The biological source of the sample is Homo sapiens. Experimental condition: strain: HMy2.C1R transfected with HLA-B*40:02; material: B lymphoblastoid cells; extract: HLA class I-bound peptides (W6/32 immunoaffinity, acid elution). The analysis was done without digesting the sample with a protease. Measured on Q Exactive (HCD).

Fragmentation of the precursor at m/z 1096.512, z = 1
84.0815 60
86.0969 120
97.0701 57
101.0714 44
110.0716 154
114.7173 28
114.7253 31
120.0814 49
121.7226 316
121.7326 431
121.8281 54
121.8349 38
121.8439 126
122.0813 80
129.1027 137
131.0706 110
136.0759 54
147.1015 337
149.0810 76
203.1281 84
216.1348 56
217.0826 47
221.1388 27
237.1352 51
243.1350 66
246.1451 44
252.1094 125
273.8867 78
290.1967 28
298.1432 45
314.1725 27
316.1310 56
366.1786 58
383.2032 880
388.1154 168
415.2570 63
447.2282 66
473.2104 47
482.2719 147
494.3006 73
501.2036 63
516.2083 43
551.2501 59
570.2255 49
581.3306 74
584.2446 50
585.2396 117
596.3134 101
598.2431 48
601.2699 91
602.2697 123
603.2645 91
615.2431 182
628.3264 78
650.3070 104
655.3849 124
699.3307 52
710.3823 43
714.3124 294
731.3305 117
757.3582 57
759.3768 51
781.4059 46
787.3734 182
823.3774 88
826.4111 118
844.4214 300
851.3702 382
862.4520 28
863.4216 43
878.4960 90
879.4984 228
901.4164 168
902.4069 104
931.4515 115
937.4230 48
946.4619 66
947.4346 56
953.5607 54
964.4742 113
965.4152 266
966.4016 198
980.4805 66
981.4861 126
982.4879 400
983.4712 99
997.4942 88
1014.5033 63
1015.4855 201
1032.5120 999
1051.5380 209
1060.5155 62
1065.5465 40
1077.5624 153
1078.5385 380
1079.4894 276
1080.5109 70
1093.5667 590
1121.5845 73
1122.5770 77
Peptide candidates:
#1 (pyro)-QEM(ox)LNVHNL	almost certain, 99%
Elemental formula: C46H73N13O16S | Backbone bonds with an ion: 6 of 8 | Protein: Dolichyl pyrophosphate Glc1Man9GlcNAc2 alpha-1,3-glucosyltransferase (ALG8, Q9BVK2) | Taxon: Homo sapiens | Order taken from the database: Q1-M3
Labelled peaks: 86.0969 Imm-L/I; 101.0714 Imm-Q; 110.0716 Imm-H; 246.1451 y2; 383.2032 y3; 388.1154 b3; 482.2719 y4; 501.2036 b4; 596.3134 y5; 615.2431 b5; 714.3124 b6; 787.3734 b7-CH4SO; 823.3774 a7; 851.3702 b7; 901.4164 b8-CH4SO; 937.4230 a8; 965.4152 b8; 1032.5120 precursor-CH4SO; 1079.4894 precursor-NH3